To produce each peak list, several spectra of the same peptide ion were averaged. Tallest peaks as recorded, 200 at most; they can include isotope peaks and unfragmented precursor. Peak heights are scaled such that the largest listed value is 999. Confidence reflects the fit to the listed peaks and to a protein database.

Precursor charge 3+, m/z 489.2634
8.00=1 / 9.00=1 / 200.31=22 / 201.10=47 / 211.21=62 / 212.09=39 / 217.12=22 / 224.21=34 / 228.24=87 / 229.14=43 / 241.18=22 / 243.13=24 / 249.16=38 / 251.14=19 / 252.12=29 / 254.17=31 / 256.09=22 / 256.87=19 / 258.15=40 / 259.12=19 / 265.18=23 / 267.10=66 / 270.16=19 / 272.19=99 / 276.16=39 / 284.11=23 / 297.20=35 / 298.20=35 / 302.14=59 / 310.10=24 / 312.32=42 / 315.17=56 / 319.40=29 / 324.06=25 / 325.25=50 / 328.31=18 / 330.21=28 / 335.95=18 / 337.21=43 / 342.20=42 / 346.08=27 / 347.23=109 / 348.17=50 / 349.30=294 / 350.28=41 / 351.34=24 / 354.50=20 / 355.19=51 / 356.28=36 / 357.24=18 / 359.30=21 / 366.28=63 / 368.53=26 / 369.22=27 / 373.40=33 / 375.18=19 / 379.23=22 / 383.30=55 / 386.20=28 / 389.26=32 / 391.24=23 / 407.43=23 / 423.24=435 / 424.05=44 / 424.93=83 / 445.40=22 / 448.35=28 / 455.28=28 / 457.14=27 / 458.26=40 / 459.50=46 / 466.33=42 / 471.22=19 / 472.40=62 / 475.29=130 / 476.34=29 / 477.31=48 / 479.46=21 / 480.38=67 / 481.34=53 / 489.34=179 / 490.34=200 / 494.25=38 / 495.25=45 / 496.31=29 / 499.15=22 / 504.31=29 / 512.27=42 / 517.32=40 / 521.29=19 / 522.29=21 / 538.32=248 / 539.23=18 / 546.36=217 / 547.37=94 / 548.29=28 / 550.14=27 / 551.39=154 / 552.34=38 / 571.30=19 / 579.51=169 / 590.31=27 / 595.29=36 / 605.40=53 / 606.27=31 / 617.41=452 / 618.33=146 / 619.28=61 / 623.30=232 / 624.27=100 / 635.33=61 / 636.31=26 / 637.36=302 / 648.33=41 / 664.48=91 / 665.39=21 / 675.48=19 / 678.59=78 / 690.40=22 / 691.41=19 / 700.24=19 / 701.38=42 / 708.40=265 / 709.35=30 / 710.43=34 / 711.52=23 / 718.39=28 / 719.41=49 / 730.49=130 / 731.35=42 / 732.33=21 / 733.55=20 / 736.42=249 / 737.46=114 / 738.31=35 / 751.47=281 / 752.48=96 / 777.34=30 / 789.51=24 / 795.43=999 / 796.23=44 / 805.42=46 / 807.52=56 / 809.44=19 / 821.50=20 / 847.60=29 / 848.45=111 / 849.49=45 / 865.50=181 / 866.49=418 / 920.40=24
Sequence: EHVEQILAAQATR [0.99]
Modifications: none; Elemental formula: C62H104N20O21; Matched intensity: 24%; Cleavages seen: 10 of 12; Protein match: Dephospho-CoA kinase (coaE, P0A6I9)
Matched peaks: 617.41 = y6, 637.36 = b12-H2O++, 736.42 = b6, 623.30 = b5, 546.36 = y5, 618.33 = y6 iso1, 475.29 = y4, 730.49 = y7, 737.46 = b6 iso1, 347.23 = y3, 624.27 = b5 iso1, 547.37 = y5 iso1, 267.10 = b2, 366.28 = b3, 495.25 = b4, 731.35 = y7 iso1, 276.16 = y2, 476.34 = y4 iso1

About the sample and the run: Sample species: Escherichia coli. The fragmentation method was HCD. Fragment m/z values are accurate only to about 0.5.